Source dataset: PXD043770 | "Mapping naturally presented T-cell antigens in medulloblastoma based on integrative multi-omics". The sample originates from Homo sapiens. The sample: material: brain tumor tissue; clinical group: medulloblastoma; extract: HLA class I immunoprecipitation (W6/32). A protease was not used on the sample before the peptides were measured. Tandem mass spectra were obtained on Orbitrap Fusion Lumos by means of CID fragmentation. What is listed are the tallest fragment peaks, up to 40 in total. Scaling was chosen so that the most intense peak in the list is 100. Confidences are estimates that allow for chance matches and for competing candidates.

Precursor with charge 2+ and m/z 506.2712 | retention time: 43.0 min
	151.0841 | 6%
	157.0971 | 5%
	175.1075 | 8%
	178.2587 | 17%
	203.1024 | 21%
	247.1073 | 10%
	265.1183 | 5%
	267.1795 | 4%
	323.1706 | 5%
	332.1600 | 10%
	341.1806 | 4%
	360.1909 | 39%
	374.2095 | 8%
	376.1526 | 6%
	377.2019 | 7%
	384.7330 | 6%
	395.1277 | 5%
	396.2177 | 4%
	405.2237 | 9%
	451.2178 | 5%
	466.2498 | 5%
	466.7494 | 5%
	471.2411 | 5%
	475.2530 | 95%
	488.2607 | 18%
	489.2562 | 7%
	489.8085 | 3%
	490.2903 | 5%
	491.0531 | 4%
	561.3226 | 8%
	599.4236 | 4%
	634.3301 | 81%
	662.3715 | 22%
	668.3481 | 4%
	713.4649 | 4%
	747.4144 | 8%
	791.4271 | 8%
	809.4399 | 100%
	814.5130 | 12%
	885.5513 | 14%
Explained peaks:
| m/z | ion |
|---|---|
| 377.2019 | y3 |
| 490.2903 | y4 |
| 561.3226 | y5 |
| 662.3715 | y6 |
| 809.4399 | y7 |
| 405.2237 | y7++ |
| 203.1024 | b2 |
| 451.2178 | b4 |
| 791.4271 | y7-H2O |
| 396.2177 | y7-H2O++ |
| 332.1600 | b3-H2O |
| 175.1075 | a2 |
Putative peptide: TTFTALTEK 0.99
Modified residues: none
Molecular formula: C45H74N10O16
Bonds covered: 5 of 8
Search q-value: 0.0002
Source protein: Fibroblast growth factor 1 (FGF1, P05230)
Position in protein: 7-15
Neutral mass: 1010.528 Da
Order taken from the database: T7-K9